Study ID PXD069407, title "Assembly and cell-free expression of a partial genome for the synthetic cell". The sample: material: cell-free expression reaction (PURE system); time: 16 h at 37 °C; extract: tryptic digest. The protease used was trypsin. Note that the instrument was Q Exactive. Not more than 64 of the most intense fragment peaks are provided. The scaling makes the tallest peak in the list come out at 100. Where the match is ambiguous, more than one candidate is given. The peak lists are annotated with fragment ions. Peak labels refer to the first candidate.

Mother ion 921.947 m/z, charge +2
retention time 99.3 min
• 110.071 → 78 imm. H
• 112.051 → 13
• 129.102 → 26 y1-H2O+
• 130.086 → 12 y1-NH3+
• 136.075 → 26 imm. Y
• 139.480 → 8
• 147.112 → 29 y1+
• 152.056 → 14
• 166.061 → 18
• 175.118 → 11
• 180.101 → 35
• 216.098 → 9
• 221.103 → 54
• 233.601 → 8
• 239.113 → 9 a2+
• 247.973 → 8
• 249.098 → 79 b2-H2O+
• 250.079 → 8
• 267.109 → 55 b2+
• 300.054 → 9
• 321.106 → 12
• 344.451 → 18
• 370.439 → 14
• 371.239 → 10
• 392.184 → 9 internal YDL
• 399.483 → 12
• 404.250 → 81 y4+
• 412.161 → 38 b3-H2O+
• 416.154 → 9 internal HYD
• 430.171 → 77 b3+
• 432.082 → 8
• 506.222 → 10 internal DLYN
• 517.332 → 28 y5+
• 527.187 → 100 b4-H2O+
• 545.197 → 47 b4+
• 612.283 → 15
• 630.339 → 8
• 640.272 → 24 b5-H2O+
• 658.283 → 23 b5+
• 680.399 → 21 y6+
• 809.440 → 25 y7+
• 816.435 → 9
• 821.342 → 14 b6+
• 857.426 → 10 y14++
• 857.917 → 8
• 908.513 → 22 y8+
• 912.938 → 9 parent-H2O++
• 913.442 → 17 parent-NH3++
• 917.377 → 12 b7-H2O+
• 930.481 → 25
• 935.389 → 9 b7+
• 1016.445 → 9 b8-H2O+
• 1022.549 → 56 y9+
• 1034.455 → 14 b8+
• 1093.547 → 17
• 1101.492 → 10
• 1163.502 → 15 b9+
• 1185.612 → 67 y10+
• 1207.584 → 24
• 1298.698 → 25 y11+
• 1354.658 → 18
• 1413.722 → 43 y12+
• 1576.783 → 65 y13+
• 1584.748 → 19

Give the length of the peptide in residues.
The peptide has 15 residues.

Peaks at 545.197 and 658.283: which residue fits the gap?
The gap is 113.086, which matches leucine or isoleucine (L/I), residue mass 113.084.

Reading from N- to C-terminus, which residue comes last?
K, lysine.

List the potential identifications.
#1 EHYDLYNVEYISGLK (99%)
Likely co-fragmented peptide: LM(ox)TEFNYNSVMQVPR (2+), giving 175.12 = y1+, 371.24 = y3+, 630.34 = y5+, 816.44 = y7+, 930.48 = y8+, 1093.55 = y9+, 1207.58 = y10+, 1354.66 = y11+, 1584.75 = y13+